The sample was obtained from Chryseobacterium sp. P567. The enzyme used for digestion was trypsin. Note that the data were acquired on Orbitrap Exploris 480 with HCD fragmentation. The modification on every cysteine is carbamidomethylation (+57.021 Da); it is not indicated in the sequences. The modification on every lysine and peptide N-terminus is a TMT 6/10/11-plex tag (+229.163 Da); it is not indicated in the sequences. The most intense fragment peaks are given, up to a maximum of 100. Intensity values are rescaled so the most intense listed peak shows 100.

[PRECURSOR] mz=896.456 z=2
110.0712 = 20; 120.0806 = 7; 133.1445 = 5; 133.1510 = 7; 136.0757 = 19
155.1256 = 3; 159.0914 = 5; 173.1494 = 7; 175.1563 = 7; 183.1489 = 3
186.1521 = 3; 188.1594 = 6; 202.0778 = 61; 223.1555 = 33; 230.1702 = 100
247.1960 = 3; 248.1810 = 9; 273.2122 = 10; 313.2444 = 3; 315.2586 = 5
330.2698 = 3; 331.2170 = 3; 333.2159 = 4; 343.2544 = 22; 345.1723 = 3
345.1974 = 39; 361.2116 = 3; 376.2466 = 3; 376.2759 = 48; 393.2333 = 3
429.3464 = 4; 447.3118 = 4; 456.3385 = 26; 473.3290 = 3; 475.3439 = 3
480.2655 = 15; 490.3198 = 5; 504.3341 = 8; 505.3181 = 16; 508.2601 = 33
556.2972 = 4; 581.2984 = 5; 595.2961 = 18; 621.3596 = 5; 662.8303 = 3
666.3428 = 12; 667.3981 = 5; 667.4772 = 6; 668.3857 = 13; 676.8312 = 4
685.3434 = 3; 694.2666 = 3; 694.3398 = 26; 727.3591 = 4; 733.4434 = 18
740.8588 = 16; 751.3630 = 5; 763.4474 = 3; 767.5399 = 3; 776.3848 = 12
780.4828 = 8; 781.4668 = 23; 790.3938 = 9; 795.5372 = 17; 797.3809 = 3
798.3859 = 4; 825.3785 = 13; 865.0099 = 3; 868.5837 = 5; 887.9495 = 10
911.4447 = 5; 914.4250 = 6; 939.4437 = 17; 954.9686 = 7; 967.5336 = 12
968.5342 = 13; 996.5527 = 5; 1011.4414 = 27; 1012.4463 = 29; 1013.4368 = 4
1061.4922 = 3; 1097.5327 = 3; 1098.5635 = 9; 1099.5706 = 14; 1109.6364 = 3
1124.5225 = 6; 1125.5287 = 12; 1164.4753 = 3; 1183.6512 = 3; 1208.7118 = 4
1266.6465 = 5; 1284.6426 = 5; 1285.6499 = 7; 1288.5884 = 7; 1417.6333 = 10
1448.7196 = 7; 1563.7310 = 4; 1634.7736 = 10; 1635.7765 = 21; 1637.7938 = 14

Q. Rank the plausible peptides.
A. DYWMADLYEK (almost certain)

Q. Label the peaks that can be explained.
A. intact tag at 230.1702, y1 at 376.2759, b1 at 345.1974, b2 at 508.2601, b6 M+1 at 1012.4463, b6 at 1011.4414, b3 at 694.3398, y4 at 781.4668, imm Y at 136.0757, y2 at 505.3181, a2 at 480.2655, y6 M+1 at 968.5342, y3 at 668.3857, b4 at 825.3785, y6 at 967.5336, a3 at 666.3428, precursor-NH3++ at 887.9495, y7 at 1098.5635, y8 M+1 at 1285.6499, b7 at 1124.5225, y8-H2O at 1266.6465, y8 at 1284.6426, imm W at 159.0914, a4 at 797.3809, y4-H2O at 763.4474

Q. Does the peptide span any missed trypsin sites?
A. No.

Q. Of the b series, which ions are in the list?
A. b1, b2, b3, b4, b6 and b7.

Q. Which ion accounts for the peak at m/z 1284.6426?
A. You are looking at y8 at m/z 1284.6426, which corresponds to the last 8 residues (WMADLYEK), charge 1+.

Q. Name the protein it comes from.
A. Acetate--CoA ligase (acs, A0A411DN85, Chryseobacterium indologenes), residues 220 to 229.